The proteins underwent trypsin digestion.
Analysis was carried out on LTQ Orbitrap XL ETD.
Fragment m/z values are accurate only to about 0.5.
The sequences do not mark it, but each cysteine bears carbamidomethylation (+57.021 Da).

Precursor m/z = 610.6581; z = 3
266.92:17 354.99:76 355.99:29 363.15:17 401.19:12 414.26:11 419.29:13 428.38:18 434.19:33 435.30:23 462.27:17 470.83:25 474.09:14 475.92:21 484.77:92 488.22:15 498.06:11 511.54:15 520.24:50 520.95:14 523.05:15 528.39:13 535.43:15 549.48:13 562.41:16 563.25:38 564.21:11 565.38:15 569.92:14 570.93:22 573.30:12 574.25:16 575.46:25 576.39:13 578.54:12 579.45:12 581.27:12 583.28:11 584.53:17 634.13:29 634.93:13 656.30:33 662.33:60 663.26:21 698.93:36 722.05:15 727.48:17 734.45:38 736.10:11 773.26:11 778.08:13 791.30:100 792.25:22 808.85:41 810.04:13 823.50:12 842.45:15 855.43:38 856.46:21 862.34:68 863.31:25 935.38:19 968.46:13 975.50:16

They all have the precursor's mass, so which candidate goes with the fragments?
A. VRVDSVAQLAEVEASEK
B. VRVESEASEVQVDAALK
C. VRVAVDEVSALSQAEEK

A
Compare the matched b and y ions: 22 for A, 5 for B and 5 for C.

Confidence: 0.99
Explained peaks:
y3	363.15
b8^2	428.38
y4	434.19
b9-H2O^2	475.92
b9^2	484.77
y9^2	488.22
b10^2	520.24
y5	563.25
y5 13C	564.21
b6	656.30
y6	662.33
y6 13C	663.26
b13^2	698.93
b14^2	734.45
b15^2	778.08
y7	791.30
y7 13C	792.25
b16^2	842.45
b8	855.43
b8 13C	856.46
y8	862.34
y8 13C	863.31
b9	968.46
y9	975.50